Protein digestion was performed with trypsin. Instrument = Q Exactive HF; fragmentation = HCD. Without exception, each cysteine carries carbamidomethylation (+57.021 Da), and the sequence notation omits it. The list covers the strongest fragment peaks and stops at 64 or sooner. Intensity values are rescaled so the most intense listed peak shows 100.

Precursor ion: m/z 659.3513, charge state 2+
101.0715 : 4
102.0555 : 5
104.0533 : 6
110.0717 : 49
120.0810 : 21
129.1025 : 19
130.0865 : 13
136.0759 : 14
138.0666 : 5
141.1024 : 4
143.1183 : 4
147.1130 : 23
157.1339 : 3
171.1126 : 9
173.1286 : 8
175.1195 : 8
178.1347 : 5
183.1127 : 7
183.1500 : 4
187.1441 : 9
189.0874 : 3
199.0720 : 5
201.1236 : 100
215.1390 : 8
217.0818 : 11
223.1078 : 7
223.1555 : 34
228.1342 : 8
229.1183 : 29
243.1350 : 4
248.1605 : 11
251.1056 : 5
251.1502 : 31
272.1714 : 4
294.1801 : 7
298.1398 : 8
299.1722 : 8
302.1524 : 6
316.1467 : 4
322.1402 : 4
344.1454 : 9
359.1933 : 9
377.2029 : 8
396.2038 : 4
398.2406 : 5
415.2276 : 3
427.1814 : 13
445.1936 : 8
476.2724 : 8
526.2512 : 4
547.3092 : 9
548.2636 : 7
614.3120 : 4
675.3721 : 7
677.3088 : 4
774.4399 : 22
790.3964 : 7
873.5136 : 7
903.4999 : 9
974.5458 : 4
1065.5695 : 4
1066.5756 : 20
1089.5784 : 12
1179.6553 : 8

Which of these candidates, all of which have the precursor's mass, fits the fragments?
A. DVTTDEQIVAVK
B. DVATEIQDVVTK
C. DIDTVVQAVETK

C

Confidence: 99%
Peaks accounted for: a2 201.1236, b2 229.1183, y1 147.1130, y7 774.4399, y1-H2O 129.1025, b4-H2O 427.1814, y1-NH3 130.0865, y10 1089.5784, DT internal 217.0818, y2 248.1605, y5 547.3092, y3-H2O 359.1933, b3 344.1454, AV internal 171.1126, y4 476.2724, VQA internal 299.1722, b4 445.1936, y3 377.2029, VQ internal 228.1342, y6 675.3721, imm. E 102.0555, VVQA internal 398.2406, DT-H2O internal 199.0720, imm. Q 101.0715, y9 974.5458, b5-H2O 526.2512, a3 316.1467, AV-CO internal 143.1183, DT-CO internal 189.0874